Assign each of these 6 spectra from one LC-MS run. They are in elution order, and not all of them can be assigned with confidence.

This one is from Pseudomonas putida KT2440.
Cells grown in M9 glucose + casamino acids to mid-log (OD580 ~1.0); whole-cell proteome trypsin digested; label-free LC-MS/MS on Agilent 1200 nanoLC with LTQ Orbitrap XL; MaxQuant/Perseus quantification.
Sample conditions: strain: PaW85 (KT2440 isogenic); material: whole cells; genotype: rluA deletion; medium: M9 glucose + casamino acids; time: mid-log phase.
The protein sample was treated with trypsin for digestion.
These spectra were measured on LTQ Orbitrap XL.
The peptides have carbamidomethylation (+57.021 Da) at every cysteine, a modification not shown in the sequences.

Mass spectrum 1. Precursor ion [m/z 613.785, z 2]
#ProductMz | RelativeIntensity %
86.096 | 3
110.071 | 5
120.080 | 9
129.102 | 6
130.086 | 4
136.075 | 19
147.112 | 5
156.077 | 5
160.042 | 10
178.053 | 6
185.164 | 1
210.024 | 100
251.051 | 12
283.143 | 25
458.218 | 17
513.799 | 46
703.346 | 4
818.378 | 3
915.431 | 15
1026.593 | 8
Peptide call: YFPDAANYHK picked at isotope +1 - probable
Mods: none
Backbone bonds with an ion: 4 of 9
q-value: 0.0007
Observed mass: 1225.555 Da (M+1 peak)
Assignments:
110.071: Imm-H
120.080: Imm-F
129.102: y_1-H2O+
130.086: y_1-NH3+
136.075: Imm-Y
147.112: y_1+
283.143: a_2+
458.218: y_8++
703.346: y_6+
818.378: y_7+
915.431: y_8+

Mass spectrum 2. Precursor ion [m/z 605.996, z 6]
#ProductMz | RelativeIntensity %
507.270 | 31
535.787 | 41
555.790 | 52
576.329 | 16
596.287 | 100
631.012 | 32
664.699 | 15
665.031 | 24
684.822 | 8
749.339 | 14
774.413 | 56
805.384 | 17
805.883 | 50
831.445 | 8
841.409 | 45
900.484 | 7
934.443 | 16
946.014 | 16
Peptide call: IFGKGEAAPQAAAPAASVTPEARPAAKPAAPHANPAPK picked at isotope +2 - possible
Observed mass: 3629.932 Da (M+2 peak)
Assignments:
535.787: b_11++
631.012: y_19+++
664.699: y_20+++
665.031: y_20+++ 13C
774.413: b_8+
831.445: y_8+
946.014: y_19++

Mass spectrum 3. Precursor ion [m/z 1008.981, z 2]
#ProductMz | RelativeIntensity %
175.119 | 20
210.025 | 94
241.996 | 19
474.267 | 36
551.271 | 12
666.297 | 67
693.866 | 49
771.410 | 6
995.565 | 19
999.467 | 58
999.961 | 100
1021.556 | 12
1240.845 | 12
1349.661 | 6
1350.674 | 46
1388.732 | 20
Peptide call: HAARDDQGYMVPAEEVAR picked at isotope +2 - probable
Mods: none
Backbone bonds with an ion: 5 of 17
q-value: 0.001
Observed mass: 2015.947 Da (M+2 peak)
Assignments:
175.119: y_1+
474.267: y_4+
551.271: b_5+
666.297: b_6+
771.410: y_7+
999.467: p-NH3++
999.961: p-NH3++ 13C
1349.661: y_12+
1350.674: y_12+ 13C

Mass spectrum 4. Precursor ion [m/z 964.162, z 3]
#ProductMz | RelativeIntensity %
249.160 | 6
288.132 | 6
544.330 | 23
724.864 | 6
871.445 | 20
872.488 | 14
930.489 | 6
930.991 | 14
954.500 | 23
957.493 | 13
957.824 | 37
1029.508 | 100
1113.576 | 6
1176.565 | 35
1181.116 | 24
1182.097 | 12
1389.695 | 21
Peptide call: YIGGHGTSIGGIVIDSGKFPWAENKER picked at isotope +2 - possible
Observed mass: 2889.464 Da (M+2 peak)
Assignments:
249.160: a_2+
724.864: y_12++
871.445: y_25+++
930.489: b_19++
930.991: b_19++ 13C
957.493: p-H2O+++
957.824: p-NH3+++
1029.508: y_8+
1113.576: b_12+
1176.565: y_9+
1181.116: y_22++

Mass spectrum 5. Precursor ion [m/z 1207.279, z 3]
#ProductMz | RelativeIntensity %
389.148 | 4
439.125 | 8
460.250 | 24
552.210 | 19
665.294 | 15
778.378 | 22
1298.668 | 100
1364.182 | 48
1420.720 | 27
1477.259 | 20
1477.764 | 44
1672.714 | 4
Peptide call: IYCDILLMPQSEALLEKEEGQQFVTGEVHIK picked at isotope +2 - possible
Observed mass: 3618.815 Da (M+2 peak)
Assignments:
389.148: CDI internal
439.125: YCD internal
552.210: b_4+
665.294: b_5+
778.378: b_6+
1298.668: y_23++
1364.182: y_24++
1420.720: y_25++
1477.259: y_26++
1477.764: y_26++ 13C

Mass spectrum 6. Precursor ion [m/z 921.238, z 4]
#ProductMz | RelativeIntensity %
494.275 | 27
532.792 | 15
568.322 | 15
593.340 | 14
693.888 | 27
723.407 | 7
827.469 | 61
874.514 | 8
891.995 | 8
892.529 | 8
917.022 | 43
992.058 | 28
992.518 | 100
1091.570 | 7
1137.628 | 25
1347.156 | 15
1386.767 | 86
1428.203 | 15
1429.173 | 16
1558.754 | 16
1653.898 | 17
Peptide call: EMPKVTQQSAQLTQQSLEPAVPVVNKLLEDMTK picked at isotope +1 - possible
Observed mass: 3680.923 Da (M+1 peak)
Assignments:
693.888: y_12++
827.469: y_15++
891.995: y_16++
992.058: y_18++
1091.570: y_9+
1386.767: y_12+
1653.898: y_15+